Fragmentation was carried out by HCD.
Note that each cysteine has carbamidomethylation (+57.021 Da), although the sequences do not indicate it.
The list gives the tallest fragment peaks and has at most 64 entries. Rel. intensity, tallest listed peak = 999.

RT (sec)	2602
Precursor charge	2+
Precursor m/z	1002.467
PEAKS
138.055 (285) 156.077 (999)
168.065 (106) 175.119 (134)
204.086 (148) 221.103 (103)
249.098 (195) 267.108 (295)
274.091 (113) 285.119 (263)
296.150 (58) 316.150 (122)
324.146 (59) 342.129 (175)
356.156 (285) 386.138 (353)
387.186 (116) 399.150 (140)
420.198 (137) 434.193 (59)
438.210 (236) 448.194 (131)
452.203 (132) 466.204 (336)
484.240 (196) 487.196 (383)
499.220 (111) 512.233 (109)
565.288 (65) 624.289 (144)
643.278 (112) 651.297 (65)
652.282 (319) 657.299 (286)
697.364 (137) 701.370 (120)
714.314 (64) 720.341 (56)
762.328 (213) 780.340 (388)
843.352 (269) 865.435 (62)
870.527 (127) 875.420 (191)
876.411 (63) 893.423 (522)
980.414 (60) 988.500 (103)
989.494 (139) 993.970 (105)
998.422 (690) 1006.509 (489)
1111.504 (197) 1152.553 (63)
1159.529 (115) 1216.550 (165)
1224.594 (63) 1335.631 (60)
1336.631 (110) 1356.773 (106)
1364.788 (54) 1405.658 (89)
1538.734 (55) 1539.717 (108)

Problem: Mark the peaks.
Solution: 156.08 = y1; 998.42 = y9; 893.42 = b7; 1006.51 = b8; 780.34 = b6; 487.20 = y4; 466.20 = b4; 652.28 = b5; 267.11 = y2-H2O; 657.30 = y6; 356.16 = y3; 285.12 = y2; 438.21 = a4; 762.33 = b6-H2O; 1111.50 = y10; 875.42 = b7-H2O; 342.13 = int. PED; 624.29 = a5; 399.15 = int. PEDG; 452.20 = int. QHW; 448.19 = b4-H2O; 643.28 = int. PEDGIM; 512.23 = int. PEDGI; 988.50 = b8-H2O; 565.29 = int. HWQL; 1224.59 = y11; 865.44 = a7; 1335.63 = y12-NH3; 980.41 = y9-H2O; 324.15 = int. HW; 296.15 = int. HW-CO; 1538.73 = y13

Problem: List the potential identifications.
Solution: EAQHWQLLPEDGIMAEH
Assignment confidence: 99%

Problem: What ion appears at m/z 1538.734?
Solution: The ion observed at m/z 1538.734 is y13. It represents the last 13 residues (WQLLPEDGIMAEH), charge 1+.

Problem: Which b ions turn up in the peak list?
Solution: b4, b5, b6, b7 and b8.

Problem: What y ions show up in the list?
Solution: y1, y2, y3, y4, y6, y9, y10, y11 and y13.